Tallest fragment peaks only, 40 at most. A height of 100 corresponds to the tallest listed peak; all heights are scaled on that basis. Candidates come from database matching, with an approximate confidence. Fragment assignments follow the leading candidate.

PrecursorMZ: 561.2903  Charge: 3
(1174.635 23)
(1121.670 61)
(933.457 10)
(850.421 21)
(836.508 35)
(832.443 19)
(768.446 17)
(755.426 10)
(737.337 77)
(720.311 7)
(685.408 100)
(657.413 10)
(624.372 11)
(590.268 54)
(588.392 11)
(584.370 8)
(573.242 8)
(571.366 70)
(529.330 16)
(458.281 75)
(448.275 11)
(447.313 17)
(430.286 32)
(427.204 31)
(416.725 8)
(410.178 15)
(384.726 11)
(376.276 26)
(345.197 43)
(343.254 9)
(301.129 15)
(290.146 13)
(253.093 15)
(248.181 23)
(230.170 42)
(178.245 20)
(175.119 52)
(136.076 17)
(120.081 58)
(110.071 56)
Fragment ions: 110.071 -> imm(H); 120.081 -> imm(F); 136.076 -> imm(Y); 175.119 -> y1; 230.170 -> intact tag; 253.093 -> HD internal; 290.146 -> y2; 301.129 -> YH internal; 345.197 -> b1; 410.178 -> y3-NH3; 427.204 -> y3; 430.286 -> a2; 458.281 -> b2; 571.366 -> b3; 573.242 -> y4-NH3; 590.268 -> y4; 657.413 -> a4; 685.408 -> b4; 720.311 -> y5-NH3; 737.337 -> y5; 768.446 -> b5-CH4SO; 832.443 -> b5; 850.421 -> y6; 933.457 -> y7-CH4SO
Proposed sequence: [TMT6plex]-DIINM[Oxidation]LFYHDR (confidence 0.99)
Modified residues: a TMT 6/10/11-plex tag on the N-terminus and oxidation on M5
Elemental formula: C73[13C]4H117N18[15N]O21S
Theoretical neutral mass: 1680.8497 Da
Precursor error: -0.4 ppm
Intensity explained: 74%
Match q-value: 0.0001
Neutral mass: 1680.849 Da
Order not fixed by the main ion series: none

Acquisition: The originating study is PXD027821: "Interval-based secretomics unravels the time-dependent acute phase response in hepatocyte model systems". Sampled organism(s): Homo sapiens. For digestion, trypsin was used. Acquisition instrument: Q Exactive.